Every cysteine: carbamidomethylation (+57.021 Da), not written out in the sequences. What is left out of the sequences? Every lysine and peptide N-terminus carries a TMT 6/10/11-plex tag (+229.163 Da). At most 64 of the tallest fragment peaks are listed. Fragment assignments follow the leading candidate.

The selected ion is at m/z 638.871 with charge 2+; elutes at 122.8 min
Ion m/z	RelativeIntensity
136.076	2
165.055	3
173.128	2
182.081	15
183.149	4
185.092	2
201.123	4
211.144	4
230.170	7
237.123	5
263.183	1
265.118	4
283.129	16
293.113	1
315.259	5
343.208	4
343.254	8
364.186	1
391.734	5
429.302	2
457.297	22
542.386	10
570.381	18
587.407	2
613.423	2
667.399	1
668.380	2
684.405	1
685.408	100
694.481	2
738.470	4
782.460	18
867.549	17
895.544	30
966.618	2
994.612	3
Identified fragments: 136.076 [Y immonium], 173.128 [int. VT-CO], 182.081 [y1], 183.149 [int. PL-CO], 201.123 [int. VT], 211.144 [int. PL], 230.170 [intact tag], 265.118 [y2-H2O], 283.129 [y2], 315.259 [a1], 343.254 [b1], 364.186 [y3-H2O], 429.302 [a2], 457.297 [b2], 542.386 [a3], 570.381 [b3], 667.399 [b4-H2O], 668.380 [b4-NH3], 685.408 [b4], 782.460 [b5], 867.549 [a6], 895.544 [b6], 966.618 [a7], 994.612 [b7]
Possible sequences:
  INIDPLVTY (confident, 99%)
Modifications: only the fixed ones
Formula: C57[13C]4H98N11[15N]O17
Intensity explained: 90%
Backbone bonds with an ion: 8 of 8
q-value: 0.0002
Neutral mass: 1275.727 Da
Specificity: one end was not made by the enzyme
Order not shown by the fragments: none

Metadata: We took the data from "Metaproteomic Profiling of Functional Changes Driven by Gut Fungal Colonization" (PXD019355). The origin of the sample is Mus musculus. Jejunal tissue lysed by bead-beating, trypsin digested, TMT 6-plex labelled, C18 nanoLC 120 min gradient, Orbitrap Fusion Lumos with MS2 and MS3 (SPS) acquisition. The sample: material: jejunal tissue. Proteolytic enzyme: trypsin. The spectra come from Orbitrap Fusion Lumos, and fragmentation was by HCD.